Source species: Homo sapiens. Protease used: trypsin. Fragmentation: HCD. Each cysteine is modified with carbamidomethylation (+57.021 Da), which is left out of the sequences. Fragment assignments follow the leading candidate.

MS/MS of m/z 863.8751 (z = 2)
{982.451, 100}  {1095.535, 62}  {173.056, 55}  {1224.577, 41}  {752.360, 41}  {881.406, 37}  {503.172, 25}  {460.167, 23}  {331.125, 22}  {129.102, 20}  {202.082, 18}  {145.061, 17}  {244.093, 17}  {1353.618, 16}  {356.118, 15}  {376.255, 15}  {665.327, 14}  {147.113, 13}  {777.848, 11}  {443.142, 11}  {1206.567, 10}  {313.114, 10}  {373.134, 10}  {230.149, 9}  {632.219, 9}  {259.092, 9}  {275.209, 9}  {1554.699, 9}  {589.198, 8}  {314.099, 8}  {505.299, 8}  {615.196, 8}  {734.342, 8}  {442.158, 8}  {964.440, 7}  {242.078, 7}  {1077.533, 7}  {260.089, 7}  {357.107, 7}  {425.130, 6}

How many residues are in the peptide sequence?
It has 14 residues.

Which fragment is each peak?
147.113: y1, 275.209: y2, 376.255: y3, 505.299: y4, 665.327: y5, 752.360: y6, 881.406: y7, 982.451: y8, 1095.535: y9, 1224.577: y10, 1353.618: y11, 734.342: y12²⁺, 1554.699: y13, 777.848: y13²⁺, 173.056: b1, 260.089: b2, 503.172: b4, 632.219: b5, 129.102: y1-H2O, 964.440: y8-H2O, 1077.533: y9-H2O, 1206.567: y10-H2O, 242.078: b2-H2O, 356.118: b3-H2O, 357.107: b3-NH3, 615.196: b5-NH3, 145.061: a1, 202.082: int(SN), 230.149: int(TK), 244.093: int(NE), 259.092: int(EE), 313.114: int(SNE-H2O), 331.125: int(SNE), 373.134: int(NEE), 460.167: int(SNEE)

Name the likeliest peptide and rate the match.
{"(carb)-ESNEELTESCETKK": 0.90}

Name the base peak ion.
Peak at m/z 982.451, assigned y8: the last 8 residues (TESCETKK), charge 1+.